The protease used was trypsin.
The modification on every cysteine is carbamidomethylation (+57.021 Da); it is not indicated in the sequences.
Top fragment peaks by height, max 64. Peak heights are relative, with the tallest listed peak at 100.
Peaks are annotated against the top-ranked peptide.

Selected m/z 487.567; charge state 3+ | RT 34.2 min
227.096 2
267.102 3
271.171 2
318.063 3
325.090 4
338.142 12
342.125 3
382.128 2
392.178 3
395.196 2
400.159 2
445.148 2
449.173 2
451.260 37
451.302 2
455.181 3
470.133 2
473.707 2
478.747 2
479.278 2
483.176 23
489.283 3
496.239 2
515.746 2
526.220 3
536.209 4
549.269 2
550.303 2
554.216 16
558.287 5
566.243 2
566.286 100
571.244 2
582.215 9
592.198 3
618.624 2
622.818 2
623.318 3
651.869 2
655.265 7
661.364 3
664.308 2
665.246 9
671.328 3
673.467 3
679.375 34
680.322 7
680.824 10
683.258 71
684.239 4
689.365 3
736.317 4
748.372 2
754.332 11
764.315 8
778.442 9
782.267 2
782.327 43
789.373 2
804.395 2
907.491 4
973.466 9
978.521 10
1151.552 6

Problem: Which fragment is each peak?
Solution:
mz,ion
451.26,y3
566.29,y4
679.38,y5
778.44,y6
907.49,y7
978.52,y8
558.29,y9²⁺
622.82,y10²⁺
680.32,y11²⁺
483.18,b4
554.22,b5
683.26,b6
782.33,b7
271.17,y2-NH3
549.27,y4-NH3
661.36,y5-H2O
671.33,y11-H2O²⁺
536.21,b5-H2O
665.25,b6-H2O
764.32,b7-H2O
526.22,a5
655.27,a6
754.33,a7
338.14,int(EHA)
392.18,int(IDY)
623.32,y10²⁺ M+1
680.82,y11²⁺ M+1

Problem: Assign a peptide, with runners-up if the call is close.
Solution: TDEHAEVIDYIR, probability 0.99

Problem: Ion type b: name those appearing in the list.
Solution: b4, b5, b6 and b7.